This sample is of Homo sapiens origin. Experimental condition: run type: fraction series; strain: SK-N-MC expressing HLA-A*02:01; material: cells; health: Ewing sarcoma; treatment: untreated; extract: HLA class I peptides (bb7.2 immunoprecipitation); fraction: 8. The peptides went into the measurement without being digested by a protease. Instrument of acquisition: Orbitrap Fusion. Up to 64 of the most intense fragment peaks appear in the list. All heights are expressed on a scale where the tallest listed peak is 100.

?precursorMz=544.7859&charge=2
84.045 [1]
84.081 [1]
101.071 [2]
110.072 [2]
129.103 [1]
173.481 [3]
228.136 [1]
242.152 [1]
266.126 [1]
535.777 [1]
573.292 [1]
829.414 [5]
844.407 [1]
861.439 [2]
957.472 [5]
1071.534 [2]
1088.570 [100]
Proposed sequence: VQAHHQQQL
Chance of being right: 0.90
Modifications: none; Molecular formula: C46H73N17O14; Matched intensity: 94%; Bonds covered: 4 of 8; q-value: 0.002; Precursor neutral mass: 1087.557 Da; Stretches of unproven order: V1-Q2, A3-H5
Ion assignments:
immonium Q-NH3 84.05
immonium Q 101.07
immonium H 110.07
b2 228.14
y2-H2O 242.15
precursor-H2O(2+) 535.78
b5 573.29
b7 829.41
y7-NH3 844.41
y7 861.44
b8 957.47
precursor 1088.57